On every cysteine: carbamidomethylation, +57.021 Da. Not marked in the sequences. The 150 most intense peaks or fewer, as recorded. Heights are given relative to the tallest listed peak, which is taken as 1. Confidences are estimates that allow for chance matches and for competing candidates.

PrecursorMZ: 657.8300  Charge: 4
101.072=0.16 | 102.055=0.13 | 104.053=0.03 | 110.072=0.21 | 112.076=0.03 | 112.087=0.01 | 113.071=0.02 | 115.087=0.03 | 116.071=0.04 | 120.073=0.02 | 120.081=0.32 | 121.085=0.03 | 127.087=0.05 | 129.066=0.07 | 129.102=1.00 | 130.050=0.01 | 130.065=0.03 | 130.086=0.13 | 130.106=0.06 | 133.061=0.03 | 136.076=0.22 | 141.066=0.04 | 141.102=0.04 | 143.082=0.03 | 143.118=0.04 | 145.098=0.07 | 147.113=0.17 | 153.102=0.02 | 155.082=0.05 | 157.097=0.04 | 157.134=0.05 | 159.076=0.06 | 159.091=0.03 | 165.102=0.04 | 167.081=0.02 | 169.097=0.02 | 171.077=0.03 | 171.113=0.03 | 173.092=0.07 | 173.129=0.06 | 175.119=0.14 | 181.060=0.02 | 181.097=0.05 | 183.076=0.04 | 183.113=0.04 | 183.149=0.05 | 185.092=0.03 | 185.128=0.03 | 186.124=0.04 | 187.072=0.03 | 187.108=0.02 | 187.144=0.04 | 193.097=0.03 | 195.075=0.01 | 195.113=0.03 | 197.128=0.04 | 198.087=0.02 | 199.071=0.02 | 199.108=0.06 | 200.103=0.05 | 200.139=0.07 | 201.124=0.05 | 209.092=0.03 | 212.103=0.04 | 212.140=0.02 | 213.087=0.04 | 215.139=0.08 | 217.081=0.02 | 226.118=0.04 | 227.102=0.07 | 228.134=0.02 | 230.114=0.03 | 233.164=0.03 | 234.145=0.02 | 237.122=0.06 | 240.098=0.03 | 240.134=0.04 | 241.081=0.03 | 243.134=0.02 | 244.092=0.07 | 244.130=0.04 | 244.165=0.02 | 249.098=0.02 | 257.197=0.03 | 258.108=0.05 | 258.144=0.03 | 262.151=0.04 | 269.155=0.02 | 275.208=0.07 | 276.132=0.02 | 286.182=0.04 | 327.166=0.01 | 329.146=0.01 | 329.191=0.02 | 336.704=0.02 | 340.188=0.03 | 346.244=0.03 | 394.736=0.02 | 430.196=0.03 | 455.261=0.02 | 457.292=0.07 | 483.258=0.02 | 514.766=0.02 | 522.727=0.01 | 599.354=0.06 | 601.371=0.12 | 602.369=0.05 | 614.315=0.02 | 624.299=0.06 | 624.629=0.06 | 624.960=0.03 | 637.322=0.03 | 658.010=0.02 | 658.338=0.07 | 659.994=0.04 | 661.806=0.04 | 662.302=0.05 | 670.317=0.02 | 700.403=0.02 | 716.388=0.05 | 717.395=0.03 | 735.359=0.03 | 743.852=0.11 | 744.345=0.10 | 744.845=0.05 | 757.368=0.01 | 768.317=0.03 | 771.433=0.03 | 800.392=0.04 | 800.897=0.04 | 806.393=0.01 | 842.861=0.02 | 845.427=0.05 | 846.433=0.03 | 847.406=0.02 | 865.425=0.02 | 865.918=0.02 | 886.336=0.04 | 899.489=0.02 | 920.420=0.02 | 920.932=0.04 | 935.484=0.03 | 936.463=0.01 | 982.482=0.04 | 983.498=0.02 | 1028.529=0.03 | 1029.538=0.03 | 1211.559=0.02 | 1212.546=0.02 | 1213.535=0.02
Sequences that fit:
#1 KKDQVTAQEIFQDNHEDGPTAKK via the M+1 peak	0.80
#2 KKDQVTAQ(deam)EIFQDNHEDGPTAKK	0.05
Protein's organism: Homo sapiens
Measured neutral mass: 2627.291 Da (M+1 peak)
Labelled peaks for the first candidate: 101.072 imm. Q, 102.055 imm. E, 110.072 imm. H, 120.081 imm. F, 121.085 imm. F M+1, 127.087 internal GP-28, 129.102 b2^2+, 130.086 y1-17, 145.098 internal TA-28, 147.113 y1, 155.082 internal GP, 171.113 internal PT-28, 173.092 internal TA, 181.097 internal PT-18, 199.108 internal PT, 200.103 internal AQ, 200.139 internal AK, 201.124 y6^3+, 215.139 internal EI-28, 228.134 internal QV, 230.114 internal QE-28, 240.098 internal QE-18, 243.134 internal EI, 244.092 internal DQ, 244.130 internal KD, 257.197 b2, 258.108 internal QE, 275.208 y2, 276.132 internal FQ, 327.166 internal GPTA, 329.146 internal AQE, 346.244 y3, 430.196 internal TAQE, 483.258 b4-17, 514.766 b9^2+, 599.354 b5, 601.371 y6, 602.369 y6 M+1, 661.806 y12-17^2+, 662.302 y12-17^2+ M+1, 670.317 y12^2+, 700.403 b6, 716.388 y7, 717.395 y7 M+1, 743.852 y13^2+, 771.433 b7, 800.392 y14^2+, 800.897 y14^2+ M+1, 845.427 y8, 846.433 y8 M+1, 899.489 b8, 920.420 y16-17^2+, 982.482 y9, 1028.529 b9, 1029.538 b9 M+1, 1211.559 y11

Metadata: Organism: Homo sapiens. The sample: material: peripheral blood mononuclear cells; treatment: untreated control; extract: nuclear proteins; method: Q Exactive LC-MS/MS. The proteins had been digested by trypsin. These are HCD spectra.